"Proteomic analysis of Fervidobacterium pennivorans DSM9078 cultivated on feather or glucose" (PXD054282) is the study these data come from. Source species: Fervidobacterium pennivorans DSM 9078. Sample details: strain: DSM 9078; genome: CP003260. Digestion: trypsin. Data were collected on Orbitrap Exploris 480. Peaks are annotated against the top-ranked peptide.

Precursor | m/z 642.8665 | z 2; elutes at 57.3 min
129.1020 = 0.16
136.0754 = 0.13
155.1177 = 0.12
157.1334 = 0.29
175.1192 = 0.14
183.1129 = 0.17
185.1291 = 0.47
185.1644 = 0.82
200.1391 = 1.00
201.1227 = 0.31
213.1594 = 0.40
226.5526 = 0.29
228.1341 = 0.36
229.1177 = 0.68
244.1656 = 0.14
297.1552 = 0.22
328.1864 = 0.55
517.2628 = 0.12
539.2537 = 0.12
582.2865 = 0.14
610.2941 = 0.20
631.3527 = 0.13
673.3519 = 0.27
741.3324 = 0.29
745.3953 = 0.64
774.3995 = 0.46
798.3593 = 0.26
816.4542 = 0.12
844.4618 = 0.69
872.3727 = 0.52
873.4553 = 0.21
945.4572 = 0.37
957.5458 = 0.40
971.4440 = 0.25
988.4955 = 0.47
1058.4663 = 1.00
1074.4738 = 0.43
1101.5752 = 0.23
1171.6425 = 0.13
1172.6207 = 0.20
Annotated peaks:
mz,ion
175.1192,y1 +R
631.3527,y6
745.3953,y7 +N
844.4618,y8 +V
957.5458,y9 +L
1171.6425,y11 +DV
229.1177,b2 +ID
328.1864,b3 +V
201.1227,a2
Possible sequences:
* IDVLVNNAGITR | 0.99
Modifications: none; Calculated monoisotopic mass: 1283.7197 Da; Precursor error: -1.0 ppm; Bond coverage: 7 of 11; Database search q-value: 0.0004; Protein: Ketoreductase domain-containing protein (Ferpe_0221, H9UA29); Protein positions: 74-85; Observed mass: 1283.718 Da; Order not fixed by the main ion series: N7-T11
Probably co-isolated: NISVMMAYSNR, 2+, precursor 643.30. Ions: b2 228.1341, y4 539.2537, y5 610.2941, y6 741.3324, y7 872.3727, y8 971.4440